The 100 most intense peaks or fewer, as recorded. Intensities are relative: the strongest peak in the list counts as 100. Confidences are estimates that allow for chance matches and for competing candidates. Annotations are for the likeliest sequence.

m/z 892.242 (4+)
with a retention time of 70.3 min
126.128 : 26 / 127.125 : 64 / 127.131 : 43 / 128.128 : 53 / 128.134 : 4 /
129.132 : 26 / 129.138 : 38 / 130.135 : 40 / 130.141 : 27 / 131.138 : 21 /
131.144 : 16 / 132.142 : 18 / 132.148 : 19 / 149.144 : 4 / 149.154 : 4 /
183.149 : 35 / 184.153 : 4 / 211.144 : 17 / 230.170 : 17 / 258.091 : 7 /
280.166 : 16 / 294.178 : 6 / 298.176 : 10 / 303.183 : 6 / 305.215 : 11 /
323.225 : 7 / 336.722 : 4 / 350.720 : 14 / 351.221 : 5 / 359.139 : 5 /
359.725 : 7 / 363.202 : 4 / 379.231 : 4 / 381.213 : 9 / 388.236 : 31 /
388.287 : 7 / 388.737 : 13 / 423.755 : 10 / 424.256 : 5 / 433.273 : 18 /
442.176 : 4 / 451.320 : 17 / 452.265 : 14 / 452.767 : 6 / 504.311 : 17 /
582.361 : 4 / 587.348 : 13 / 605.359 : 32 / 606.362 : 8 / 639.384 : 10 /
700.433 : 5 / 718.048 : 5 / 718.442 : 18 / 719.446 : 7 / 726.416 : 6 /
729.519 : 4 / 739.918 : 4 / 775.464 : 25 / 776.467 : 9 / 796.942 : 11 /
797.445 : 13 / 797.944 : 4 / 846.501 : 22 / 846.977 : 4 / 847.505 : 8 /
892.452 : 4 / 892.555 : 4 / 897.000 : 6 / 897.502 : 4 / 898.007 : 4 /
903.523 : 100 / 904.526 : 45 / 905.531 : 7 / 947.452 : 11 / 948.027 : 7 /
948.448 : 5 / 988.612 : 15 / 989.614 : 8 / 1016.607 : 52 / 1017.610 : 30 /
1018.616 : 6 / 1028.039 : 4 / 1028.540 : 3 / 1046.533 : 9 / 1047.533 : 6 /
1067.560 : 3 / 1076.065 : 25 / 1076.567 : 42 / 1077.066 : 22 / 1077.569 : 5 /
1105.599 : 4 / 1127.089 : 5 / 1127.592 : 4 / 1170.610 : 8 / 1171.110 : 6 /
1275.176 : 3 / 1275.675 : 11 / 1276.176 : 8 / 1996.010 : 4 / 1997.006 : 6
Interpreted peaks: 451.32 y1, 582.36 y2, 639.38 y3, 726.42 y4, 797.45 y5, 846.98 y10^2, 1076.57 y14^2, 718.05 y14^3, 1275.68 y18^2, 433.27 b1, 504.31 b2, 605.36 b3, 718.44 b4, 775.46 b5, 846.50 b6, 903.52 b7, 1016.61 b8, 1067.56 y14-18^2, 587.35 b3-18, 700.43 b4-18, 988.61 a8, 183.15 internal LP-28, 211.14 internal LP, 258.09 internal PC[+57.0215], 280.17 internal PIS-18, 298.18 internal PIS, 359.14 internal TPC[+57.0215], 305.22 whole tag, 126.13 reporter, 127.13 reporter, 127.13 reporter, 128.13 reporter, 128.13 reporter, 129.13 reporter, 129.14 reporter, 130.14 reporter, 130.14 reporter, 131.14 reporter, 131.14 reporter, 132.14 reporter, 132.15 reporter, 184.15 internal LP-28 isotope, 606.36 b3 isotope, 719.45 b4 isotope, 776.47 b5 isotope, 847.51 b6 isotope, 904.53 b7 isotope, 905.53 b7 2nd isotope, 989.61 a8 isotope, 1017.61 b8 isotope, 1018.62 b8 2nd isotope, 1077.07 y14^2 isotope, 1077.57 y14^2 2nd isotope, 1276.18 y18^2 isotope
Interpretation: [+304.2071]-QATLGAGLPISTPC[+57.0215]TTVNK[+304.2071]VC[+47.9847]ASGMK[+304.2071]
Probability: 85%
Close rivals: something else, probability 15%
Molecular formula: C133[13C]21H264N34[15N]6O48S3
Share of listed intensity explained: 77%
Protein's organism: Mus musculus
Neutral mass: 3564.939 Da

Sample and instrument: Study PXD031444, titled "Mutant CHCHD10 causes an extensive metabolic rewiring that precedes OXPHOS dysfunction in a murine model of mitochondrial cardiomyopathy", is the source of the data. Sample source (organism): Mus musculus. Experimental condition: material: heart. Protease: trypsin. Instrument used: Orbitrap Fusion Lumos. Fragmentation used: HCD.